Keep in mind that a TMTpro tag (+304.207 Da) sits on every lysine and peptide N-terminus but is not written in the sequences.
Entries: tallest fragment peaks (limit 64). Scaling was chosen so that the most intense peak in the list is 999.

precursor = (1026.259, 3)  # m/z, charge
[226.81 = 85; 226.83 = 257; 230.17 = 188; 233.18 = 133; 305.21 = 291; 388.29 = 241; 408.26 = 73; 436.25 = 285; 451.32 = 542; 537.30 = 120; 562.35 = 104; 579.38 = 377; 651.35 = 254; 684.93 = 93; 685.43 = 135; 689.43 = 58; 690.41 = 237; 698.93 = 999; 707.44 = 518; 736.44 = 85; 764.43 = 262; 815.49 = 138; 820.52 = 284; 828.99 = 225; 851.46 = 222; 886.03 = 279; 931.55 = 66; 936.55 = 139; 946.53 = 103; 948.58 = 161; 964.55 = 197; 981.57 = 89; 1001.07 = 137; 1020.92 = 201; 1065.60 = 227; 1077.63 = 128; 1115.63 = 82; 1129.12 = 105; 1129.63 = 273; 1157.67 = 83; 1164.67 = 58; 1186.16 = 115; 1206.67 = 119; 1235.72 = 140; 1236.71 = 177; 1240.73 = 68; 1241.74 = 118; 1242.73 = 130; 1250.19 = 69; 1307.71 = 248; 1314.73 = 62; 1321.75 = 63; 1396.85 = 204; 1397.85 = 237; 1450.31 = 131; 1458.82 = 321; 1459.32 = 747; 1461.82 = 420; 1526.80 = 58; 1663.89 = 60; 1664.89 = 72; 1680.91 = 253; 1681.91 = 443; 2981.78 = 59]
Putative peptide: MTNLSLKPYLTEEQIQQK
Reliability: 50%
Not ruled out: MTNLSLKPYITEEQIQQK (prob. 50%)
The I/L forms fit the peaks equally well.
Neutral mass: 3075.755 Da
Fragment ions (top candidate):
698.93 → b7²⁺
451.32 → y1
707.44 → y3
1681.91 → y11+i
579.38 → y2
305.21 → intact tag
436.25 → b1
820.52 → y4
1129.63 → b14²⁺+i
764.43 → b4
651.35 → b3
1680.91 → y11
1307.71 → y8
690.41 → y3-NH3
1397.85 → b7+i
828.99 → b9²⁺
851.46 → b5
1396.85 → b7
964.55 → b6
948.58 → y5
936.55 → a6
1077.63 → y6
537.30 → b2
1206.67 → y7
1129.12 → b14²⁺
562.35 → y2-NH3
946.53 → b6-H2O
736.44 → a4
408.26 → a1
1664.89 → y11-NH3+i
931.55 → y5-NH3
1663.89 → y11-NH3
689.43 → y3-H2O

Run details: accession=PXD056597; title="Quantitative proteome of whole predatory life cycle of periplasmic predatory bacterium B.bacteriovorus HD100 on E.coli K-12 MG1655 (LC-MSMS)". The sample analysed here came from Bdellovibrio bacteriovorus HD100. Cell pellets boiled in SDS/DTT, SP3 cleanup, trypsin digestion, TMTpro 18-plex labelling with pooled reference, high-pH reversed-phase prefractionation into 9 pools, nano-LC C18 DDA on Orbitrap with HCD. Conditions of this sample: strain: HD100 and K-12 MG1655; material: cell pellet; genotype: wild type; medium: Ca/HEPES buffer. Proteins were proteolysed with trypsin. The mass spectrometer used for acquisition was Orbitrap Fusion Lumos.